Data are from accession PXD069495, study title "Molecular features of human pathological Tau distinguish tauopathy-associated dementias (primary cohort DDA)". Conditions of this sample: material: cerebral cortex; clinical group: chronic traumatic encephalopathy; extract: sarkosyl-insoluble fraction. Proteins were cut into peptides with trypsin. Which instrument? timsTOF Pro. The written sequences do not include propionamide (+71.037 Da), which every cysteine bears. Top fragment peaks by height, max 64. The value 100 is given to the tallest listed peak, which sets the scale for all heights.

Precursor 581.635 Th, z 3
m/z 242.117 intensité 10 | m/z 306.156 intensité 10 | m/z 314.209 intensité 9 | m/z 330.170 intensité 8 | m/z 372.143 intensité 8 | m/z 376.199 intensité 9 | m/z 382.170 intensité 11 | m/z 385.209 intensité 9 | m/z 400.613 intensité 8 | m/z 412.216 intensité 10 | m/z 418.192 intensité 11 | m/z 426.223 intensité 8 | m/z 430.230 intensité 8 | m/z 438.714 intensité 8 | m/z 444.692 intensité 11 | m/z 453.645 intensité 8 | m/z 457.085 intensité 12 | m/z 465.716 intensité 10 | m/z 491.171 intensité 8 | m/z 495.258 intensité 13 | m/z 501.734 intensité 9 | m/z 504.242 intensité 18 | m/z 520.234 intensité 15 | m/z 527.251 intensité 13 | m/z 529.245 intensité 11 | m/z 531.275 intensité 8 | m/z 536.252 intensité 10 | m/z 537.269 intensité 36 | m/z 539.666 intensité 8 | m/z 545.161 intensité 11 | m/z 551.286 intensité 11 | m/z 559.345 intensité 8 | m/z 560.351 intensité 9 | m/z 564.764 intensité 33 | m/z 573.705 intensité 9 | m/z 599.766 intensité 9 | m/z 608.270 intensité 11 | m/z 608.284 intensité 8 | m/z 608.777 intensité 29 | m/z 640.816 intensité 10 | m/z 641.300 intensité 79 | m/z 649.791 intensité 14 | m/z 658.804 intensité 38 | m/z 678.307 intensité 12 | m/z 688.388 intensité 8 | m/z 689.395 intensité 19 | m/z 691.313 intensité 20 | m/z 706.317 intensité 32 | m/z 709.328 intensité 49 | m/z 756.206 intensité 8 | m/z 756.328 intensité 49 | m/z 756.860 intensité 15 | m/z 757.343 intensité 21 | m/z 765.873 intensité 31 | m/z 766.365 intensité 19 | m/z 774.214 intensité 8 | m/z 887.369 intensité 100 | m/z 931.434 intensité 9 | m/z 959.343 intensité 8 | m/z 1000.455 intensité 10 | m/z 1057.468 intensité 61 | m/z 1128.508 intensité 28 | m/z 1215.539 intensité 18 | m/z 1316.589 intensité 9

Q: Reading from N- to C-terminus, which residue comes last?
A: R, that is, arginine.

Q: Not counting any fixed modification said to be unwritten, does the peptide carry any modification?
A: The answer is no.

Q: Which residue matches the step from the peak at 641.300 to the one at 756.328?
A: It works out to 115.028, which fits aspartate (D) (residue mass 115.027).

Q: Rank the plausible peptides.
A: {"IVLTTSAGIMDHEEAR": 0.99}

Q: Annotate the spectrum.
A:
ion	m/z
y7	887.369
y5	641.300
y9	1057.468
y6	756.328
y13^2	709.328
y12^2	658.804
y10^2	564.764
y14^2	765.873
y10	1128.508
y14-NH3^2	757.343
y11	1215.539
y4	504.242
y14-H2O^2	756.860
y9-H2O^2	520.234
y12-H2O^2	649.791
y11^2	608.270
y9^2	529.245
y8	1000.455
y12	1316.589
y11-NH3^2	599.766
internal VLT	314.209

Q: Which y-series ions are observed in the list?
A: y4, y5, y6, y7, y8, y9, y10, y11, y12, y13 and y14.